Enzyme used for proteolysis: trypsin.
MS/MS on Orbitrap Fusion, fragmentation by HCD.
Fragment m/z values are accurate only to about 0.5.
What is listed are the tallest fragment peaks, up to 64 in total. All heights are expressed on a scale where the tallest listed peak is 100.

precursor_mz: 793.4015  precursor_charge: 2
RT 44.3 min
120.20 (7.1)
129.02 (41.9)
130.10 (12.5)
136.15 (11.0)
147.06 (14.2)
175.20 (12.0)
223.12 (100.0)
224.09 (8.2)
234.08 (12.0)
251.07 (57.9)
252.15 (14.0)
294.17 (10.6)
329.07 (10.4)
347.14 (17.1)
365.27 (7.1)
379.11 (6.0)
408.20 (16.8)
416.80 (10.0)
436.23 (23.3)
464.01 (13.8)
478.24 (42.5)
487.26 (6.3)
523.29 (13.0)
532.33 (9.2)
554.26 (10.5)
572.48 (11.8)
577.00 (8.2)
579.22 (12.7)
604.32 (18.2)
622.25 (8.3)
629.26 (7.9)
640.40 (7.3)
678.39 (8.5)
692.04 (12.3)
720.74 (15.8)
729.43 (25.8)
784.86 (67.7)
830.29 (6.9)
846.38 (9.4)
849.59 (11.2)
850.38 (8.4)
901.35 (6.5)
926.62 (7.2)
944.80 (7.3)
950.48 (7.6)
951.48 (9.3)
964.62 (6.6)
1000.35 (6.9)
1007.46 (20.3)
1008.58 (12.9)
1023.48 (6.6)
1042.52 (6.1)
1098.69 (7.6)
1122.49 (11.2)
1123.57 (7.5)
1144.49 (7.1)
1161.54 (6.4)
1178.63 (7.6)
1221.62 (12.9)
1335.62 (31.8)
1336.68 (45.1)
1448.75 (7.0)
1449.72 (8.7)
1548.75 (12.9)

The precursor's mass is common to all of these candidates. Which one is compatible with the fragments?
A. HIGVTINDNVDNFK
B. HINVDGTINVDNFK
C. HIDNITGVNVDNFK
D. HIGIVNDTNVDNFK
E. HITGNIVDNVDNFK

B
b and y ions with a match: 13 for A, 21 for B, 14 for C, 13 for D and 14 for E.

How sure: 99%
Fragment assignments: F immonium at 120.20, y1-H2O+ at 129.02, y1+ at 147.06, a2+ at 223.12, b2-NH3+ at 234.08, b2+ at 251.07, y2+ at 294.17, b3-H2O+ at 347.14, b3+ at 365.27, y3+ at 408.20, a4+ at 436.23, y4+ at 523.29, b10++ at 532.33, b5+ at 579.22, y5-H2O+ at 604.32, y5+ at 622.25, y7+ at 849.59, y8+ at 950.48, b9+ at 964.62, y9+ at 1007.46, y9+ iso1 at 1008.58, y10+ at 1122.49, y10+ iso1 at 1123.57, b11-NH3+ at 1161.54, b11+ at 1178.63, y11+ at 1221.62, y12+ at 1335.62, y13+ at 1448.75